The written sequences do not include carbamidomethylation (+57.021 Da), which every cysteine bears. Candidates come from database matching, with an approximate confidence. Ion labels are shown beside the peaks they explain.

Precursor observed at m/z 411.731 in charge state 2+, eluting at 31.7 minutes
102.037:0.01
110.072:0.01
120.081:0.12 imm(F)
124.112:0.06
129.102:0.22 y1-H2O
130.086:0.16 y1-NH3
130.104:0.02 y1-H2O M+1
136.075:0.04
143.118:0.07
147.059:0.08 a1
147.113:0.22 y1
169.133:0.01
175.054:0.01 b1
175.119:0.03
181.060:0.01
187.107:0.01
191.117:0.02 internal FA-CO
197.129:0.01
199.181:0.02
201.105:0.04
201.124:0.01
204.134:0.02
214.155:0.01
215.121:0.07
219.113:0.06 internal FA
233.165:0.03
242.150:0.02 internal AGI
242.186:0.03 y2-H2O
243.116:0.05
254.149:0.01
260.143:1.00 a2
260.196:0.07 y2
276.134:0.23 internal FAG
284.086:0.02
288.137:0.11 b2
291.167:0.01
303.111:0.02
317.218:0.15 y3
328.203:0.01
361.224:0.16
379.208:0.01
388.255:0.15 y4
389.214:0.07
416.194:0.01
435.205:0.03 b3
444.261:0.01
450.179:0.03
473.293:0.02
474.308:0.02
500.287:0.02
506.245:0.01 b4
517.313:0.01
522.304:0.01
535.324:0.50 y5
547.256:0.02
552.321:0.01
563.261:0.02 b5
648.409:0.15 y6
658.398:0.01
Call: [+43.0058]-MIFAGIK
Chance of being right: 75%
Close rivals: [+43.0058]-MIFAGLK 10%
I/L variants: identical fragment masses.

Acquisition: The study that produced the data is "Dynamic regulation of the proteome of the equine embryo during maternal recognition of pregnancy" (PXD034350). In terms of species, the sample is from Equus caballus. Conditions of this sample: material: embryo (conceptus). Proteins were digested with trypsin. Instrument: Q Exactive HF (fragmentation by HCD).